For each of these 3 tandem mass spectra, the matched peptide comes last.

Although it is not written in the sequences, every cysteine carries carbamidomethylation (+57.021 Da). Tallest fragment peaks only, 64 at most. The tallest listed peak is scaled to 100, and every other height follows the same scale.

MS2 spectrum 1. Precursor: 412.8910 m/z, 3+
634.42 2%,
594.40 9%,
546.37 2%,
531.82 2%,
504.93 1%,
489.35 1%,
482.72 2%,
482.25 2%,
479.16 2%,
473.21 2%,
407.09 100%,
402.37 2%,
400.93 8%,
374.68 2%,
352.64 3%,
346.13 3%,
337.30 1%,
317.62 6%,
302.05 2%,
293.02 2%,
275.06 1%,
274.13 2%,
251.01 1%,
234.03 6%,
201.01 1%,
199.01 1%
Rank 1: GHPIGATGGSQVR
ID confidence: 99%
Source protein: propanoyl-CoA C-acyltransferase (DSCO28_67860, A0A5K8A1T2); Location: 336-348; Precursor neutral mass: 1235.651 Da
Fragment matches:
407.09  prec-H2O^3
634.42  b7
374.68  b9^2
482.25  b11^2
546.37  y5

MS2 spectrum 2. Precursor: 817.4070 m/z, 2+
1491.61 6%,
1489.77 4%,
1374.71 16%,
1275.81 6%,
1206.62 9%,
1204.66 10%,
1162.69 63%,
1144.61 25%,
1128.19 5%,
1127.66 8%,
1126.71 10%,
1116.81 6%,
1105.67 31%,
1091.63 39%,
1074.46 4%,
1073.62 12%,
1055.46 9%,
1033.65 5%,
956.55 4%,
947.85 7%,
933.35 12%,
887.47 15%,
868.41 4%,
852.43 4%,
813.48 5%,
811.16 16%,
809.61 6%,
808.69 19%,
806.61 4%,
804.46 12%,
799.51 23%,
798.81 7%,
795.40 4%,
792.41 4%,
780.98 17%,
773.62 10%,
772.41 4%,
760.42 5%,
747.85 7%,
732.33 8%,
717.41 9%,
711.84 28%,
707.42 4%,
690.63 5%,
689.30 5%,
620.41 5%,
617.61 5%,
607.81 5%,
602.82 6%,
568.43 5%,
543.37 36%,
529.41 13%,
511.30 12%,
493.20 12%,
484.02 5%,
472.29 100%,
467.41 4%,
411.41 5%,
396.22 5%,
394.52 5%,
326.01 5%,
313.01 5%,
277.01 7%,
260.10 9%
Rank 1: GLSTAVGDEGGFAPDLK
ID confidence: 99%
Source protein: Enolase (eno, A0A5K7ZNI1); Location: 197-213; Precursor neutral mass: 1632.799 Da
Fragment matches:
472.29  y4
1162.69  b13
1091.63  b12
543.37  y5
1105.67  y11
1144.61  b13-H2O
808.69  prec-H2O^2
1374.71  b15
887.47  b10
529.41  b6
1073.62  b12-H2O
804.46  y8
933.35  y9
511.30  b6-H2O
1204.66  y12
260.10  y2
732.33  y15^2
602.82  y12^2
1275.81  y13
813.48  b9-NH3
568.43  b7-H2O
467.41  y9^2
1074.46  b12-H2O+i

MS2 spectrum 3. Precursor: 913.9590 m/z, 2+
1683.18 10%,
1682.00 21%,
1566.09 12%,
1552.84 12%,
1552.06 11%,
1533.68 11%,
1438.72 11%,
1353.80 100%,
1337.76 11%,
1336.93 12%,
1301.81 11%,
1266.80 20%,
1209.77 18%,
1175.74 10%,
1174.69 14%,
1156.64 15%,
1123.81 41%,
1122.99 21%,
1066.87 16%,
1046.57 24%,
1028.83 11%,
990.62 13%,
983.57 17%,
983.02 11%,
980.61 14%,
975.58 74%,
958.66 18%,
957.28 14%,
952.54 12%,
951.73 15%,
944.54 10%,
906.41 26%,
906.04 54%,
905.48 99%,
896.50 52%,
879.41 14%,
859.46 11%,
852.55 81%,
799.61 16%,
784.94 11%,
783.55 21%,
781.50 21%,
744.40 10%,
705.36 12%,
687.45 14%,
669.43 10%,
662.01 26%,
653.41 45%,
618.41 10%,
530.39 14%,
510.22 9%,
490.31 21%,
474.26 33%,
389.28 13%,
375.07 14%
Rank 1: TCLVSGSGNVAQYTLEK
ID confidence: 99%
Precursor neutral mass: 1825.903 Da
Fragment matches:
1353.80  y13
852.55  y7
975.58  b10
653.41  y5
474.26  b4
1046.57  b11
490.31  y4
781.50  y6
783.55  y15^2
1266.80  y12
958.66  b10-NH3
1209.77  y11
951.73  y8
1156.64  b12-H2O
375.07  b3
1174.69  b12
687.45  b7-H2O
389.28  y3
705.36  b7
1566.09  y15
1438.72  b14
859.46  b9-NH3
1552.06  b15
618.41  b6
744.40  b8-H2O
1175.74  b12+i

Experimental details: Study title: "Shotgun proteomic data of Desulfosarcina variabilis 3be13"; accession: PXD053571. The sample derives from Desulfosarcina variabilis str. Montpellier. Desulfosarcina variabilis 3be13, a sulfate-reducing bacterium, was grown on different organic substrates and analysed by shotgun proteomics. The design compares protein abundance across substrate adaptation conditions with biological replicates. Cell pellets lysed in urea/thiourea, reduced, alkylated, trypsin digested in solution; nanoLC 240-min gradient, captive spray, amaZon speed ETD ion trap, positive mode, top 20 MS/MS. The digesting enzyme was trypsin. The mass spectrometer used for acquisition was Bruker Daltonics amaZon series. Expect fragment mass errors of up to 0.5 m/z.